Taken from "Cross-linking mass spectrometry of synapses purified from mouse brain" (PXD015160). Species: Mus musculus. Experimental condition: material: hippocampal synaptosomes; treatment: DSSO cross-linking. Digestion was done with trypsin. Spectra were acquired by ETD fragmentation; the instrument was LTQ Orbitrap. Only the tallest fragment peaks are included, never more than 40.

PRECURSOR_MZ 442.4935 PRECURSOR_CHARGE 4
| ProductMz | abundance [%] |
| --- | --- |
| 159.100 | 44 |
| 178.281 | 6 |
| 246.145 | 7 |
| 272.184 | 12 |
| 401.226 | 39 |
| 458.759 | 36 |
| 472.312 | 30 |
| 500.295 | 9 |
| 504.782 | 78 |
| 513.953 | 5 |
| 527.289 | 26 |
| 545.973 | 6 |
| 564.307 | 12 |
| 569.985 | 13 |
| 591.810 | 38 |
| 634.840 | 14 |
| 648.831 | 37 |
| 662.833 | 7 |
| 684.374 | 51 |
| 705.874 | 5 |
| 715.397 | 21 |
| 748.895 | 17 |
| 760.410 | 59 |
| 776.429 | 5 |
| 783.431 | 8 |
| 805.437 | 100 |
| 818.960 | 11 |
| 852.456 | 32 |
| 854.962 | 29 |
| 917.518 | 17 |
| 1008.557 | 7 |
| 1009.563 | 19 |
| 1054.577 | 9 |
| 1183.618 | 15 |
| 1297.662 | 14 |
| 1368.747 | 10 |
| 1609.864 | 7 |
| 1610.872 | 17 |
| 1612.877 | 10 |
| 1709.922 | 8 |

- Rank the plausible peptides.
  1. DLLINEHRYPVEIR	99%

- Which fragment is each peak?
  159.100 → z1+
246.145 → c2+
272.184 → z2+
401.226 → z3+
458.759 → z7++
472.312 → c4+
500.295 → z4+
504.782 → c8++
527.289 → z8++
545.973 → z13+++
591.810 → z9++
634.840 → c10++
648.831 → z10++
684.374 → c11++
715.397 → c6+
748.895 → c12++
760.410 → z6+
776.429 → y6+
805.437 → c13++
852.456 → c7+
917.518 → z7+H+
1008.557 → c8+
1054.577 → z8+H+
1183.618 → z9+H+
1297.662 → z10+H+
1609.864 → c13+

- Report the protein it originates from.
  5'-nucleotidase domain-containing protein 3 (Nt5dc3, Q3UHB1), residues 122 to 135 (other genes whose proteins hold it: 1).

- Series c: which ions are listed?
  c2, c4, c6, c7, c8, c10, c11, c12 and c13.

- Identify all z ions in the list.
  z1, z2, z3, z4, z6, z7, z8, z9, z10 and z13.

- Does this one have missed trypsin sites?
  Yes, 1; the enzyme did not cut after R8.